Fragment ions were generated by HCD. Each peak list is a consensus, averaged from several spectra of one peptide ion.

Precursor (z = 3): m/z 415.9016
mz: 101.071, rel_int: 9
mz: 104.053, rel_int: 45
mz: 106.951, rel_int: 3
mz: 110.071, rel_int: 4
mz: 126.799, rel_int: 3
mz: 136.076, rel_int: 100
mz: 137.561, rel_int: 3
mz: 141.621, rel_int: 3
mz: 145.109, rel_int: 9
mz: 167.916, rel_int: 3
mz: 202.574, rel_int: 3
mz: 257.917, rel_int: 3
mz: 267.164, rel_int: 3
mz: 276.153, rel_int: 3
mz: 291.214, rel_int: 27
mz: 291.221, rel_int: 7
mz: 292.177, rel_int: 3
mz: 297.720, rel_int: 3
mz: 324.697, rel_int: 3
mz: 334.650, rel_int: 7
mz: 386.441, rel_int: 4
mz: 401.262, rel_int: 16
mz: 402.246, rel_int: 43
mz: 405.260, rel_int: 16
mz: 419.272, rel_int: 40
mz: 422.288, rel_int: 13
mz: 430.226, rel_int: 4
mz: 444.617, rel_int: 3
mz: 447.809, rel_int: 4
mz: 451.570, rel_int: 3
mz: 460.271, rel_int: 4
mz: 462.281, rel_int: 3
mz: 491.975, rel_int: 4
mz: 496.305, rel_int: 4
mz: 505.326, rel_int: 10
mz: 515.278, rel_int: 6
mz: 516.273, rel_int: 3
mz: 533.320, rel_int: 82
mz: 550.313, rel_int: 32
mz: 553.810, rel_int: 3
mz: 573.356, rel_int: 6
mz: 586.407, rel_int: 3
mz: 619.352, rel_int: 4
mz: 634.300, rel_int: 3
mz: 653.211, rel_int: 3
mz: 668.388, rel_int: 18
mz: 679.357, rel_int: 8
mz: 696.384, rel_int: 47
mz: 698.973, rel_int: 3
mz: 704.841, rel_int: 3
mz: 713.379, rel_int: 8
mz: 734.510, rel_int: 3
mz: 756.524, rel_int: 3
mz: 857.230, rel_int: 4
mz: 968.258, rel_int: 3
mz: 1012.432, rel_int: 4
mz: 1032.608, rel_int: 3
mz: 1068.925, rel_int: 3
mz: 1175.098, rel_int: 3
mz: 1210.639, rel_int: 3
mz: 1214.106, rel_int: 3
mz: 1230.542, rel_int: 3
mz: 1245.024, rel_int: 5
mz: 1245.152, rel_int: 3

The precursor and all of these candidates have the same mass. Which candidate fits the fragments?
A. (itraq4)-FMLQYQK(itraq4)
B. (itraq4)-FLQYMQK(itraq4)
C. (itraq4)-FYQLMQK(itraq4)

B, i.e. (itraq4)-FLQYMQK(itraq4).

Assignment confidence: 99%
Fragment assignments: 136.076 = imm. Y, 533.320 = b3, 696.384 = b4, 104.053 = imm. M, 402.246 = y2-NH3, 419.272 = y2, 550.313 = y3, 291.214 = y1, 668.388 = a4, 405.260 = b2, 401.262 = y2-H2O, 505.326 = a3, 101.071 = imm. Q, 145.109 = tag ion, 713.379 = y4, 679.357 = b4-NH3, 292.177 = b1